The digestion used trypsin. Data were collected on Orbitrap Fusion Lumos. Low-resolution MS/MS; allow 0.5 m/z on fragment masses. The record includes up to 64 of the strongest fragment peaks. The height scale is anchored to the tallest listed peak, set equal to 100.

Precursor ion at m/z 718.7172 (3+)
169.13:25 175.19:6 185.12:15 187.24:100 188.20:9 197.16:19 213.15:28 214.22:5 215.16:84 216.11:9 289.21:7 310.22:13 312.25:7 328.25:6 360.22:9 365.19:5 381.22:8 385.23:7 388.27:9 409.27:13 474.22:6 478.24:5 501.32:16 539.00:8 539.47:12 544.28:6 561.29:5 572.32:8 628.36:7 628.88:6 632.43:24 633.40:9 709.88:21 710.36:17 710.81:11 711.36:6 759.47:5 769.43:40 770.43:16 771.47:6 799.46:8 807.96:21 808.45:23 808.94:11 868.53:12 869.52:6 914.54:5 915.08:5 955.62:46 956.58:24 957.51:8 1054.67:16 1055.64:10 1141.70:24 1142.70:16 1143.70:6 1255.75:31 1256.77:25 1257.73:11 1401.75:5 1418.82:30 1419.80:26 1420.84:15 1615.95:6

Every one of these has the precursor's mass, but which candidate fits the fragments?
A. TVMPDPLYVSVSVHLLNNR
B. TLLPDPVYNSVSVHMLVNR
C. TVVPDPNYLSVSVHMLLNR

Answer: B
Counting the matched b and y ions gives 4 for A, 20 for B and 2 for C.

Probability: 0.99
Marked peaks: 175.19 y1, 289.21 y2, 388.27 y3, 501.32 y4, 632.43 y5, 769.43 y6, 385.23 y6²⁺, 868.53 y7, 955.62 y8, 478.24 y8²⁺, 1054.67 y9, 1141.70 y10, 1255.75 y11, 628.36 y11²⁺, 1418.82 y12, 709.88 y12²⁺, 759.47 y13²⁺, 807.96 y14²⁺, 539.00 y14³⁺, 215.16 b2, 328.25 b3, 1401.75 y12-NH3, 197.16 b2-H2O, 187.24 a2, 633.40 y5+i, 770.43 y6+i, 869.52 y7+i, 956.58 y8+i, 1055.64 y9+i, 1142.70 y10+i, 1256.77 y11+i, 1419.80 y12+i